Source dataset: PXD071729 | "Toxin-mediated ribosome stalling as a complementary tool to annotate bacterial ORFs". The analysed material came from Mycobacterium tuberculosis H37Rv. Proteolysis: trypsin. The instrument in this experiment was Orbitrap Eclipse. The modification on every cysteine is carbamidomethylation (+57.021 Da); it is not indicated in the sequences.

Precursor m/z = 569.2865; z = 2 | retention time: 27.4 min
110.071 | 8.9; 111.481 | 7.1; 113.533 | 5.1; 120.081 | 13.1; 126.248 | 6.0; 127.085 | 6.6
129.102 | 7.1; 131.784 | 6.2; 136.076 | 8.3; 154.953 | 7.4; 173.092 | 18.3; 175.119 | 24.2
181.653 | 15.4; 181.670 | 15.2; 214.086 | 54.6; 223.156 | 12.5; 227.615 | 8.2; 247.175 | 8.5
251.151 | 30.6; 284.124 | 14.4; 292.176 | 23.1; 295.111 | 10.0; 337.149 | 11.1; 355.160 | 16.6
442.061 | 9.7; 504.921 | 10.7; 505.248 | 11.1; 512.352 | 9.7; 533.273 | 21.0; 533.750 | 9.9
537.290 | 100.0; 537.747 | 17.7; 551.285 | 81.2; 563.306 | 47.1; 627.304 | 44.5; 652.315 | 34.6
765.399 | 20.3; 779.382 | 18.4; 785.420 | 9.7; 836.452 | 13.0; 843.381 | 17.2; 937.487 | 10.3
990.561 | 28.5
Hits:
1. EATAIDPQHR (99%)
Modified residues: none; Molecular formula: C47H76N16O17; Precursor mass error: +0.9 ppm; Share of listed intensity explained: 29%; Cleavages seen: 5 of 9; From protein: Mycolipanoate synthase (msl3, A0A089QRB9); Location: 88-97; Species: Mycobacterium tuberculosis; Neutral mass: 1136.558 Da; Stretches of unproven order: E1-A2, T3-A4, P7-H9
Identified fragments:
175.119  y1
537.290  y4
652.315  y5
765.399  y6
937.487  y8
284.124  b3-H2O
355.160  b4-H2O
173.092  a2
110.071  imm(H)